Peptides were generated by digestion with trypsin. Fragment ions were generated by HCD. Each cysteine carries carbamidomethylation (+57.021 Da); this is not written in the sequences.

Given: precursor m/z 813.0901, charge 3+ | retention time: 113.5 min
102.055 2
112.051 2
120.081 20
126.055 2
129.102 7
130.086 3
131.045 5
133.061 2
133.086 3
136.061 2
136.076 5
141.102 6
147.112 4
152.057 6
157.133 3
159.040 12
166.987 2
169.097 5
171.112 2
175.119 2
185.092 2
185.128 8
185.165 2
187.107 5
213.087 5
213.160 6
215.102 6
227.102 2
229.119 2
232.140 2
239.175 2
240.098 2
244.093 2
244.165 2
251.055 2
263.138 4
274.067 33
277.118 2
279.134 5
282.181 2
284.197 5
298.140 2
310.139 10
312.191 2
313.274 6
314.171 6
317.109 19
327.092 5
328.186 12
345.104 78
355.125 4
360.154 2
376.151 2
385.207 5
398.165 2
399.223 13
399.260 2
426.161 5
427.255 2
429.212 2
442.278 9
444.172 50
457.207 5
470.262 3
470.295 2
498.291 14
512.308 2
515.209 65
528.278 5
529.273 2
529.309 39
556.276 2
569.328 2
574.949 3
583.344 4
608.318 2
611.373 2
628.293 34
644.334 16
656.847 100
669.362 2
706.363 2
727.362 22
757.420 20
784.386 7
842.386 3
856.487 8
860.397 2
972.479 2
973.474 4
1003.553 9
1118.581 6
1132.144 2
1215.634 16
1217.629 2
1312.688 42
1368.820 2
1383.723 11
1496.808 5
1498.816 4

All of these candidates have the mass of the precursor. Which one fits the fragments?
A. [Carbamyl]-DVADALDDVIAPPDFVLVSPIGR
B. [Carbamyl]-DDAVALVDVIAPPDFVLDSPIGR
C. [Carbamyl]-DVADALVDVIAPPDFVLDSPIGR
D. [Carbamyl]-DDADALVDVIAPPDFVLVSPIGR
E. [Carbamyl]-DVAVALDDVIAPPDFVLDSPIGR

B
Number of matched b and y ions: 8 for A, 23 for B, 21 for C, 7 for D and 18 for E.

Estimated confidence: 99%
Peak labels: {"y1": 175.119, "y2": 232.140, "y4": 442.278, "y5": 529.309, "y6": 644.334, "y7": 757.420, "y8": 856.487, "y9": 1003.553, "y10": 1118.581, "y11": 1215.634, "y11 2+": 608.318, "y12": 1312.688, "y12 2+": 656.847, "y13": 1383.723, "y14": 1496.808, "b1": 159.040, "b2": 274.067, "b3": 345.104, "b4": 444.172, "b5": 515.209, "b6": 628.293, "b7": 727.362, "b8": 842.386, "b3-H2O": 327.092, "b4-H2O": 426.161, "a1": 131.045, "a3": 317.109, "internal-AP-CO": 141.102, "internal-AL-CO": 157.133, "internal-AP": 169.097, "internal-AV": 171.112, "internal-SP": 185.092, "internal-AL": 185.128, "internal-LV-CO": 185.165, "internal-VD-CO": 187.107, "internal-PD": 213.087, "internal-LV": 213.160, "internal-VD": 215.102, "internal-LD": 229.119, "internal-IAP": 282.181, "internal-VAL": 284.197, "internal-PPD": 310.139, "internal-VDV": 314.171, "internal-LVD": 328.186, "internal-PDF": 360.154, "internal-ALVD": 399.223, "internal-LVDV": 427.255, "internal-PPDF": 457.207, "internal-PPDFV": 556.276, "internal-PPDFVL": 669.362, "immonium F": 120.081}